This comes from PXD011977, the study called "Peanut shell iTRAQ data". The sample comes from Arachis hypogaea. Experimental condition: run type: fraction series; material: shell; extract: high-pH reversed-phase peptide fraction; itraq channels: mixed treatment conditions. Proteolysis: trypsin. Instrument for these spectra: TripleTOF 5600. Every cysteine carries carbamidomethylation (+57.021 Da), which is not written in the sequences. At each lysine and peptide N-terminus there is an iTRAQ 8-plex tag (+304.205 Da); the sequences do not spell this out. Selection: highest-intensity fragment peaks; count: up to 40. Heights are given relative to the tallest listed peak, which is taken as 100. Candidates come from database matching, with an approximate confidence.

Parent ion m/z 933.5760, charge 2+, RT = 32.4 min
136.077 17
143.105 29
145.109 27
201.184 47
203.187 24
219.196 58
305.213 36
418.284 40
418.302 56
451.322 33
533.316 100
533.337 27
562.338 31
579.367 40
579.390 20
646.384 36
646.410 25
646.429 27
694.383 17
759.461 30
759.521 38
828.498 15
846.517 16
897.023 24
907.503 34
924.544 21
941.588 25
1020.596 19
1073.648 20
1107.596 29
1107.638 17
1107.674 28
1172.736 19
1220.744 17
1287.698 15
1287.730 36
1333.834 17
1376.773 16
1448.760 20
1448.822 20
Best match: IDIISINVDQK
Estimated confidence: 0.99
Molecular formula: C69[13C]14H144N20[15N]2O25
Theoretical neutral mass: 1865.1083 Da
Measured neutral mass: 1865.137 Da
Residues the ladder does not order: none
Ions assigned: b2 = 533.316; b1 = 418.302; y2 = 579.367; b9 = 1287.730; intact tag = 305.213; y5 = 907.503; y1 = 451.322; b3 = 646.410; b6-H2O = 941.588; p-H2O++ = 924.544; y10 = 1448.822; b7 = 1073.648; b8 = 1172.736; y6 = 1020.596; y7 = 1107.638; b5 = 846.517; b5-H2O = 828.498